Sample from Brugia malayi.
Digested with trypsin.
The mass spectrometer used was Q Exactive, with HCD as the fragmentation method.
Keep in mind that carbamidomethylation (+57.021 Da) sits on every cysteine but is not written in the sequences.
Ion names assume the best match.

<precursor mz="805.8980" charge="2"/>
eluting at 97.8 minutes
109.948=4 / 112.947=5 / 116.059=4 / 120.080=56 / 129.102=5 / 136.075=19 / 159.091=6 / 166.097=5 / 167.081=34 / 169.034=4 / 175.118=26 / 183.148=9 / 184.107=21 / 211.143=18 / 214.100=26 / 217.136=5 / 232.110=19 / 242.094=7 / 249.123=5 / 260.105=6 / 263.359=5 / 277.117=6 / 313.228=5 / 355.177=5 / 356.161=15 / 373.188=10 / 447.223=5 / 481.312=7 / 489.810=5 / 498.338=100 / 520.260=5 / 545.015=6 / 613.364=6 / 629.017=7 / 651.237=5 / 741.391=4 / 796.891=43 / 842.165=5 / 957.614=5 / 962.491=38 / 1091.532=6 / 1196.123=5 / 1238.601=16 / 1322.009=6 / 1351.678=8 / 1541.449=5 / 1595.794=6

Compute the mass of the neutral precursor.
Using (m/z − 1.00728) × 2, the mass is 1609.781 Da.

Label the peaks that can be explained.
175.118	y1
498.338	y4
613.364	y5
962.491	y8
1091.532	y9
1238.601	y10
1351.678	y11
260.105	b2
373.188	b3
520.260	b4
481.312	y4-NH3
242.094	b2-H2O
355.177	b3-H2O
356.161	b3-NH3
232.110	a2
796.891	prec-H2O^2+
183.148	int. PL-CO
211.143	int. PL
249.123	int. FE-CO
277.117	int. FE
447.223	int. LFEG
120.080	immonium F
136.075	immonium Y

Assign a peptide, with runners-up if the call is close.
QMLFEGYEDPLIR - 99%

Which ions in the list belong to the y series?
y1, y4, y5, y8, y9, y10 and y11.

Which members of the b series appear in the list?
b2, b3 and b4.

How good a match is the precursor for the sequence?
The error is +0.3 ppm relative to the theoretical m/z of 805.8978.

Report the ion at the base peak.
The peak at m/z 498.338 is the ion y4, which here means the last 4 residues (PLIR), charge 1+.